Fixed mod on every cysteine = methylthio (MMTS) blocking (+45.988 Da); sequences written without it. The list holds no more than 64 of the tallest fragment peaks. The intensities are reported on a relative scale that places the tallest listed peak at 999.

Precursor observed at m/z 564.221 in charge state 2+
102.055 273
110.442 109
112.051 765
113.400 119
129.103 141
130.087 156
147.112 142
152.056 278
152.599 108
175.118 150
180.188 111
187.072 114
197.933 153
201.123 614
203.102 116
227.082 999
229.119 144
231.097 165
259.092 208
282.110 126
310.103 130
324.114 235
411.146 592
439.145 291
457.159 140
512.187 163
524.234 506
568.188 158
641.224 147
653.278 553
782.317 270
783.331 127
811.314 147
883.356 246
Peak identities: 175.118 (y1 +R); 324.114 (y2 +C); 411.146 (y3 +S); 524.234 (y4 +I); 653.278 (y5 +E); 782.317 (y6 +E); 883.356 (y7 +T); 457.159 (b4-H2O); 102.055 (a1)
Possible sequences:
* EDTEEISCR [very strong, 99%]
Molecular formula: C42H70N12O20S2; Calculated mass: 1126.4271 Da; Matched intensity: 34%; Source protein: B-cell lymphoma/leukemia 10 (BCL10, O95999); Position in protein: 50-58

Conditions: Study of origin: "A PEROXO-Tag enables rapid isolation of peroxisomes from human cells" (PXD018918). Organism(s): Homo sapiens. The study introduces a peroxisome-targeted 3XHA epitope tag (PEROXO-Tag) and an anti-HA immunoprecipitation workflow for rapid isolation of peroxisomes from HEK293T cells, characterised by proteomics. The sample: strain: HEK293T; material: whole-cell lysate; extract: none (whole-cell digest); pool: Control-PEROXO and HA-PEROXO cells combined, high pH fractionated. Digestion of the proteins employed trypsin. The instrument in this experiment was Q Exactive HF-X.